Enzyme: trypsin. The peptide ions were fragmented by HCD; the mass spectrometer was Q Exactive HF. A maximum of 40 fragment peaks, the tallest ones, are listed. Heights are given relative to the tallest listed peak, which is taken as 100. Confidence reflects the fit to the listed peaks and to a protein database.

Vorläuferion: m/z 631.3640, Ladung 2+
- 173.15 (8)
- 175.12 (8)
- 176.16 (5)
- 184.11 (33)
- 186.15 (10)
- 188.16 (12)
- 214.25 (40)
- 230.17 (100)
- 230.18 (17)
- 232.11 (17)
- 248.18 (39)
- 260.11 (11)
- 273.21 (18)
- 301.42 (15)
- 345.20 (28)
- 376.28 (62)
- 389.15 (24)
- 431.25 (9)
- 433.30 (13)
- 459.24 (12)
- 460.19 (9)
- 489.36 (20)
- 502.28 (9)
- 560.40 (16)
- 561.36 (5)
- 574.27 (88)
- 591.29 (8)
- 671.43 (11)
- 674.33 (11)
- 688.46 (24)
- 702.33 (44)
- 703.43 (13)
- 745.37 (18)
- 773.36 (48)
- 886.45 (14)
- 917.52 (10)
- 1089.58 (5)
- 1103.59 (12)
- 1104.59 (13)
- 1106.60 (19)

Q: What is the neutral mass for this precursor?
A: 1260.713 Da, calculated as (m/z − 1.00728) × 2.

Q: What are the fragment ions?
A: intact tag at 230.17 | b1 at 345.20 | y1 at 376.28 | a2 at 431.25 | b2 at 459.24 | y2 at 489.36 | y3 at 560.40 | b3 at 574.27 | y4-NH3 at 671.43 | a4 at 674.33 | y4 at 688.46 | b4 at 702.33 | a5 at 745.37 | b5 at 773.36 | b6 at 886.45 | y6 at 917.52

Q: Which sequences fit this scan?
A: [TMT6plex]-DNDQAIK[TMT6plex]
Posterior probability: 0.99
Next best: none in contention